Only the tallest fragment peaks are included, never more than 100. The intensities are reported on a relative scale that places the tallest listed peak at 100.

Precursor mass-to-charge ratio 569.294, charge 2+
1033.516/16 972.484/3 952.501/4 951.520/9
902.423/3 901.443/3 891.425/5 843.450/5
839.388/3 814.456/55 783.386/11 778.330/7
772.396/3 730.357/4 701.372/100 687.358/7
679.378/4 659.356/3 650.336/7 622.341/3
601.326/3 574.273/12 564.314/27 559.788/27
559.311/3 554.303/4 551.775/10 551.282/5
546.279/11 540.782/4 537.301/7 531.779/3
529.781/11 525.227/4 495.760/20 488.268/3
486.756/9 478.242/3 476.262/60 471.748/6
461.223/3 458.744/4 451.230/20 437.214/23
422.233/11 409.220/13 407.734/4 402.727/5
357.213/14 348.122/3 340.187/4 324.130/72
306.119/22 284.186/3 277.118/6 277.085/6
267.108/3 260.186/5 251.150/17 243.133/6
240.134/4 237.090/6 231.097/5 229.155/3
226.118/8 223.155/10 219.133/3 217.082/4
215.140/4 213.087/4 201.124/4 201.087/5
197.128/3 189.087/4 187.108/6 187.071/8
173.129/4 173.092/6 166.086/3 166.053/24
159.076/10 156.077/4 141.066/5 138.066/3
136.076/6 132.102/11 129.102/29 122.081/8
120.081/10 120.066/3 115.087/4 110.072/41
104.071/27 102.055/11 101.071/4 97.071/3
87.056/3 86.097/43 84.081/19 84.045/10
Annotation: y_1 +F 166.086 | y_3 +RE 451.230 | y_4 +I 564.314 | y_5 +H 701.372 | y_6 +L 814.456 | y_6++ 407.734 | y_7 +H 951.520 | y_7++ 476.262 | y_8++ +E 540.782 | b_2 +GE 187.071 | b_3 +H 324.130 | b_4 +L 437.214 | b_5 +H 574.273 | b_6 +I 687.358 | b_7 +R 843.450 | b_7++ 422.233 | b_8++ +E 486.756 | y_2-H2O 277.118 | y_8-H2O++ 531.779 | b_3-H2O 306.119 | b_8-NH3++ 478.242 | a_2 159.076 | a_4 409.220 | a_5 546.279 | int HL-CO 223.155 | int HL 251.150 | int EH 267.108 | immonium E-H2O 84.045 | immonium L/I 86.097 | immonium E 102.055 | immonium H 110.072 | immonium F 120.081
Match: GEHLHIREF
Reliability: 99%
Other candidates: nothing close
Modified residues: none | Molecular formula: C51H76N16O14 | Share of listed intensity explained: 58% | Cleavages seen: 8 of 8 | Protein match: Mitogen-activated protein kinase kinase kinase 14 (MAP3K14, Q99558) | Position in protein: 870-878 | Neutral mass: 1136.573 Da | Residues whose order the peaks leave open: none

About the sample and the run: The sample was prepared from Homo sapiens. Sample details: strain: HMy2.C1R transfected with HLA-B*40:02; material: B lymphoblastoid cells; extract: HLA class I-bound peptides (W6/32 immunoaffinity, acid elution). The peptides were analyzed without enzymatic digestion. Fragmentation by HCD; spectra measured on Q Exactive.